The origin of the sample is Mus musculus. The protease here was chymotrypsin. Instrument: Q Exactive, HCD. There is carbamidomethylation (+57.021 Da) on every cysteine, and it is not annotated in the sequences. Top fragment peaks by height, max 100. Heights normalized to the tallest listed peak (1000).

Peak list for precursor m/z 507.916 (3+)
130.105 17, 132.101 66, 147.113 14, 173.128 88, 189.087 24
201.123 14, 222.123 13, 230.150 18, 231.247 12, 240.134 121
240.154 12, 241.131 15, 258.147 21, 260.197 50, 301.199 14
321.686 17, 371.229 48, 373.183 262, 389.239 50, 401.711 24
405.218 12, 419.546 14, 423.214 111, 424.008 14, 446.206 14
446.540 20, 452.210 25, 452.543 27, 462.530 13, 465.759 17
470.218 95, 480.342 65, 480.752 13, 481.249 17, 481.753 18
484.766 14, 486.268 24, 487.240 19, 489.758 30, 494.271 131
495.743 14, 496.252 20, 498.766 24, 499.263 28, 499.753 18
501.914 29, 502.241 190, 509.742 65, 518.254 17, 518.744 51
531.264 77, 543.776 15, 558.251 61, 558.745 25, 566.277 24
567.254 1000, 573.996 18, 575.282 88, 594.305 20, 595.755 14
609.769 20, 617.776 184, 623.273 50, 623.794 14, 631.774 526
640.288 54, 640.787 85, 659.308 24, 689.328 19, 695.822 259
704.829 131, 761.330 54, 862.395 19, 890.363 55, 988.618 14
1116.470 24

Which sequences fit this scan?
TRDIRCSEDEKL [99%]

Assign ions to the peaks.
y1+ 132.101 | internal EK-CO 230.150 | internal EK-H2O 240.134 | b2-NH3+ 241.131 | internal EK 258.147 | y2+ 260.197 | b5++ 321.686 | y3-H2O+ 371.229 | b3+ 373.183 | y3+ 389.239 | b4+ 486.268 | y4-NH3+ 487.240 | parent-H2O+++ 501.914 | parent-NH3+++ 502.241 | b8++ 509.742 | y8++ 518.744 | b9-H2O++ 558.251 | b9-NH3++ 558.745 | y9-H2O++ 566.277 | b9++ 567.254 | y9++ 575.282 | y10-H2O++ 623.794 | b10++ 631.774 | b11++ 695.822 | b9-NH3+ 1116.470

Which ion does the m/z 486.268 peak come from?
Ion b4+ is the peak at m/z 486.268: the first 4 residues (TRDI), charge 1+.

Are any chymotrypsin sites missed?
No.

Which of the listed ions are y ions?
y1, y2, y3, y8 and y9.